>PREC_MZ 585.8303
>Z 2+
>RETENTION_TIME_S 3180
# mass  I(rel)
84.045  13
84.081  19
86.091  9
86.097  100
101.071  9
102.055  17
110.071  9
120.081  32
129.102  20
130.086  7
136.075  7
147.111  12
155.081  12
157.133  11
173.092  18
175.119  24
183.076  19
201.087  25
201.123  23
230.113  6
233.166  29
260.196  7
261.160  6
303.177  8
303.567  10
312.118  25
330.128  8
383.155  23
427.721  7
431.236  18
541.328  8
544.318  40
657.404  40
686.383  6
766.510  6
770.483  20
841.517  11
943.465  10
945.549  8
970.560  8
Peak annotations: 86.097 = immonium L/I, 544.318 = y4, 657.404 = y5, 201.087 = b2, 312.118 = b3-H2O, 175.119 = y1, 383.155 = b4-H2O, 770.483 = y6, 183.076 = b2-H2O, 431.236 = y3, 173.092 = a2, 102.055 = a1, 84.045 = immonium E-H2O, 841.517 = y7, 101.071 = immonium Q, 970.560 = y8, 330.128 = b3, 303.177 = y2
Peptide matches:
1. EAEALLLQQR	99%
Molecular formula: C50H87N15O17
Calculated mass: 1169.6404 Da
Mass error: +4.8 ppm
Explained intensity: 62%
Cleavages seen: 8 of 9
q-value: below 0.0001
Source protein: Periplakin (PPL, F1N2K8)
Position in protein: 1140-1149
Species: Bos taurus
Neutral mass: 1169.646 Da
Order taken from the database: E1-A2

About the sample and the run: Species: Bos taurus. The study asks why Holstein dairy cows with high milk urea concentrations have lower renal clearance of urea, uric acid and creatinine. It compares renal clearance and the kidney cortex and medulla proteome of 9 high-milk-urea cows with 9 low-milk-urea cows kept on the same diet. Sample details: strain: German Holstein; material: kidney cortex and medulla; medium: total mixed ration, 15% crude protein. Enzyme: trypsin. The experiment used Q Exactive HF as its mass spectrometer.